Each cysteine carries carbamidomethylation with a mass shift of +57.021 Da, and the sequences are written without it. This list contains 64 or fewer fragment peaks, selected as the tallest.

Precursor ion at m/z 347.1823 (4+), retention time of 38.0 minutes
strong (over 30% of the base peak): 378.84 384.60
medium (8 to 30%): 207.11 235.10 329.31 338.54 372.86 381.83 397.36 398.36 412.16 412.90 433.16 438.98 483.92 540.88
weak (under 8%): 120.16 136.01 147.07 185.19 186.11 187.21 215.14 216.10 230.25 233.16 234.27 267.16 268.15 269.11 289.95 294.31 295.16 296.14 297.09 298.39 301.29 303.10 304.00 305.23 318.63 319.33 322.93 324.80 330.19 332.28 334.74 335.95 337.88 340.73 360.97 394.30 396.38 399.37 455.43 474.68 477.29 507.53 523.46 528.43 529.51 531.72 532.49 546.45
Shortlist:
1. AYANGFVHLHTR (confidence 0.99)
Formula: C63H92N20O16; Calculated monoisotopic mass: 1384.7000 Da; Explained intensity: 41%; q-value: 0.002; Neutral mass: 1384.700 Da; Order not shown by the fragments: V7-R12
Interpreted peaks: 136.01 immonium Y; 207.11 a2 or y3 2+; 235.10 b2; 372.86 y6-H2O 2+; 381.83 y6 2+; 384.60 y10 3+; 438.98 y11 3+; 455.43 y7 2+; 483.92 y8 2+; 540.88 y9 2+

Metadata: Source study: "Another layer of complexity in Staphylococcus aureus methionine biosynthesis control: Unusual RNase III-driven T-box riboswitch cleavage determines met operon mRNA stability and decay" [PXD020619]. This one is from Staphylococcus aureus subsp. aureus str. Newman. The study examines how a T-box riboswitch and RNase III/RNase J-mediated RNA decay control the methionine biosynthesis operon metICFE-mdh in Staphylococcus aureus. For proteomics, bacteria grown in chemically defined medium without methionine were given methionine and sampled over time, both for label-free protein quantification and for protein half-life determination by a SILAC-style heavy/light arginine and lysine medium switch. Proteins were digested with trypsin. Fragmentation technique: CID. Fragments were measured at unit resolution, so match them within 0.5 m/z.